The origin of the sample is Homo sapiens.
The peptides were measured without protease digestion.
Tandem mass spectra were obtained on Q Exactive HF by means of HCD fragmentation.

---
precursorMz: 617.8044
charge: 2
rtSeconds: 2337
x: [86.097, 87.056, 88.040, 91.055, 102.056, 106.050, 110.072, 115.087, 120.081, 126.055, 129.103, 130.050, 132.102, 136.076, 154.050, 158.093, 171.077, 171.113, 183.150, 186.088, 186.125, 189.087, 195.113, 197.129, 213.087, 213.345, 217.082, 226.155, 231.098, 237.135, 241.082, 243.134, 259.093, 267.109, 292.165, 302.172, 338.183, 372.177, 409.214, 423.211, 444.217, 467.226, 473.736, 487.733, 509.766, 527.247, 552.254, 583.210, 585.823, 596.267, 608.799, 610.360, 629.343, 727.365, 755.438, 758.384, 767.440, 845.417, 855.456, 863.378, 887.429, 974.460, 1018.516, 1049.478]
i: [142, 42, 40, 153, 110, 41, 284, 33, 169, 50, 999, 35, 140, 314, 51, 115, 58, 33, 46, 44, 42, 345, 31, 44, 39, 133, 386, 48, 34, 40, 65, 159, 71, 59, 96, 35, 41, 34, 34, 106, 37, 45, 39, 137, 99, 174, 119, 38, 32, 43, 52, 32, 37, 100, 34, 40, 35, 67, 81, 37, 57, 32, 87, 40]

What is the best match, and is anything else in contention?
SEYKTVHEEL
Confidence: very strong

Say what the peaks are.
{"b2": 217.082, "a2": 189.087, "imm(Y)": 136.076, "imm(H)": 110.072, "y4": 527.247, "y2-H2O": 243.134, "imm(L/I)": 86.097, "y1": 132.102, "b8^2": 487.733, "b9^2": 552.254, "imm(E)": 102.056, "b7^2": 423.211, "y6": 727.365, "y8^2": 509.766, "internal YK": 292.165, "y8": 1018.516, "y7": 855.456, "internal EE": 259.093, "b7": 845.417, "internal EE-H2O": 241.082, "internal HE": 267.109, "prec-H2O^2": 608.799, "internal TVHE": 467.226, "internal TVH": 338.183, "internal VH": 237.135, "y3-H2O": 372.177, "internal EE-CO": 231.098, "b8": 974.460}